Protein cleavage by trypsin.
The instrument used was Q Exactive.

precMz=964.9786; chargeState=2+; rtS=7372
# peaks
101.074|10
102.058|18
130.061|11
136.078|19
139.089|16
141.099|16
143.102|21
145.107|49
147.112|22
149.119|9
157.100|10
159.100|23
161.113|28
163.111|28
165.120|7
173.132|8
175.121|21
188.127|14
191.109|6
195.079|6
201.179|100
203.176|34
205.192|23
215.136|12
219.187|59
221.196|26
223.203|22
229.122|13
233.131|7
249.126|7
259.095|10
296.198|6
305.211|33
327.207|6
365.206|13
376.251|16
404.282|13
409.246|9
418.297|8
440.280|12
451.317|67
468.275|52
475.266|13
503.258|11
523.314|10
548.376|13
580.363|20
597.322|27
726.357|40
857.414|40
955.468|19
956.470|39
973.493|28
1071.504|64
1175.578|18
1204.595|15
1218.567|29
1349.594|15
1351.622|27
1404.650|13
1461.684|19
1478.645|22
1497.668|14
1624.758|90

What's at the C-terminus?
Lysine, written K.

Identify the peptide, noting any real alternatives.
[iTRAQ8plex]-YEEMVDFMEK[iTRAQ8plex]
Estimated probability: 0.99

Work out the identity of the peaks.
136.078 is imm Y; 305.211 is tag ion; 440.280 is a1+; 451.317 is y1+; 468.275 is b1+; 580.363 is y2+; 597.322 is b2+; 726.357 is b3+; 857.414 is b4+; 955.468 is y5-H2O+; 956.470 is b5+; 973.493 is y5+; 1071.504 is b6+; 1218.567 is b7+; 1349.594 is b8+; 1461.684 is y9+; 1478.645 is b9+

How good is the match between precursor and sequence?
Compared with the calculated m/z (964.9833), the error amounts to -4.9 ppm.